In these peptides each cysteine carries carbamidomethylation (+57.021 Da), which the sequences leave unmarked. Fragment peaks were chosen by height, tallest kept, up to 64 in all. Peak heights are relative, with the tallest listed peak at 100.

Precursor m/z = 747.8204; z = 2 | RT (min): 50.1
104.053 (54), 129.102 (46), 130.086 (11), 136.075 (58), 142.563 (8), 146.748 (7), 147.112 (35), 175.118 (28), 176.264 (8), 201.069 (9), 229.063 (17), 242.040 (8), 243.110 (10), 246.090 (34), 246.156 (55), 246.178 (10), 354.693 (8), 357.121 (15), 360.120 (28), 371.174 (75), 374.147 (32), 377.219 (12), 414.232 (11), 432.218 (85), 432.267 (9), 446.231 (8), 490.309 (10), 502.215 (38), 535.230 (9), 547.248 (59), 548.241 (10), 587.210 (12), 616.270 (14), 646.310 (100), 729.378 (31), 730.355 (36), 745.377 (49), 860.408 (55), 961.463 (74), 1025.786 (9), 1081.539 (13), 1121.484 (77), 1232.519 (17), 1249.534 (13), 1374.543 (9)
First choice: MNQCTDVVDGEAR
ID confidence: 99%
Matched intensity: 60%
Specificity: one end was not made by the enzyme
Peak labels:
104.053 54 immonium M
129.102 46 ?
130.086 11 ?
136.075 58 ?
142.563 8 ?
146.748 7 ?
147.112 35 ?
175.118 28 y1
176.264 8 ?
201.069 9 ?
229.063 17 b2-NH3
242.040 8 ?
243.110 10 internal NQ
246.090 34 b2
246.156 55 y2
246.178 10 ?
354.693 8 ?
357.121 15 b3-NH3
360.120 28 ?
371.174 75 ?
374.147 32 b3
377.219 12 ?
414.232 11 ?
432.218 85 y4
432.267 9 ?
446.231 8 ?
490.309 10 ?
502.215 38 ?
535.230 9 ?
547.248 59 y5
548.241 10 ?
587.210 12 ?
616.270 14 y11-H2O++
646.310 100 y6
729.378 31 ?
730.355 36 ?
745.377 49 y7
860.408 55 y8
961.463 74 y9
1025.786 9 ?
1081.539 13 ?
1121.484 77 y10
1232.519 17 y11-NH3
1249.534 13 y11
1374.543 9 ?

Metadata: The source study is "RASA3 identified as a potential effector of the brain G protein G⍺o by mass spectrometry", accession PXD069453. Source organism: Mus musculus. Recorded for this sample: material: whole brain lysate immunoprecipitate; treatment: anti-Gαo IP, GTPγS; dose: 100 µM nucleotide; extract: gel plug in-gel tryptic digest. The proteins were cleaved with trypsin. The peptide ions were fragmented by HCD; the mass spectrometer was Q Exactive Plus.